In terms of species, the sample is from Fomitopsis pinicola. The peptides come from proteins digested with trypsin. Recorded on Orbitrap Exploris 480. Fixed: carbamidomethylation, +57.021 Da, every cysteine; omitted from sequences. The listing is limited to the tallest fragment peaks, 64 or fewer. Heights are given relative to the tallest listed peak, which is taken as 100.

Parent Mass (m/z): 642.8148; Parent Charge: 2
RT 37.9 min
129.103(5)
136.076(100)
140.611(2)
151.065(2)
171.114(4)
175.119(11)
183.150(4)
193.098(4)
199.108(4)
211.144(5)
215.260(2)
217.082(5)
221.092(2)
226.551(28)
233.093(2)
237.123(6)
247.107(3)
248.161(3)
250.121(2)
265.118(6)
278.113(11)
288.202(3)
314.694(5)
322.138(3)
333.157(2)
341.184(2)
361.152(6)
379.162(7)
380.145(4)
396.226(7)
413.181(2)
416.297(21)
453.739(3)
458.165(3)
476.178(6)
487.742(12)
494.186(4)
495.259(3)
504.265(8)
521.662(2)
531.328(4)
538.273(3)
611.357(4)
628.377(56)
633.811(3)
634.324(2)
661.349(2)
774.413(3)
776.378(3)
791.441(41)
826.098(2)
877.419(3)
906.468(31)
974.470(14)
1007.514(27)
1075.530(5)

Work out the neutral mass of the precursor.
The expression (m/z − 1.00728) × 2 evaluates to 1283.615 Da.

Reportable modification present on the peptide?
No modification to report.

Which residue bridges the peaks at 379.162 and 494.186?
Measured gap 115.024 versus residue mass 115.027: a match to aspartate (D).

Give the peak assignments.
136.076 is Imm-Y, 628.377 is y5, 791.441 is y6, 906.468 is y7, 1007.514 is y8, 416.297 is y3, 278.113 is b3, 175.119 is y1, 504.265 is y8^2+, 396.226 is y6^2+, 379.162 is b4, 476.178 is b5-H2O, 361.152 is b4-H2O, 237.123 is int(YT-CO), 265.118 is int(YT), 217.082 is int(TD), 314.694 is y5^2+, 494.186 is b5, 193.098 is int(GY-CO), 531.328 is y4, 380.145 is int(YTD), 611.357 is y5-NH3, 633.811 is precursor-H2O^2+, 495.259 is y8-H2O^2+, 453.739 is y7^2+, 247.107 is int(YT-H2O), 288.202 is y2, 322.138 is int(GYT), 774.413 is y6-NH3, 221.092 is int(GY), 341.184 is int(PDK), 250.121 is a3

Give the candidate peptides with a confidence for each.
GGYTDYPDKLR (99%)

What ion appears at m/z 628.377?
m/z: 628.377 | Ion: y5 | Description: the last 5 residues (PDKLR), charge 1+

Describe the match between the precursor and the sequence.
The error is +0.3 ppm relative to the theoretical m/z of 642.8146.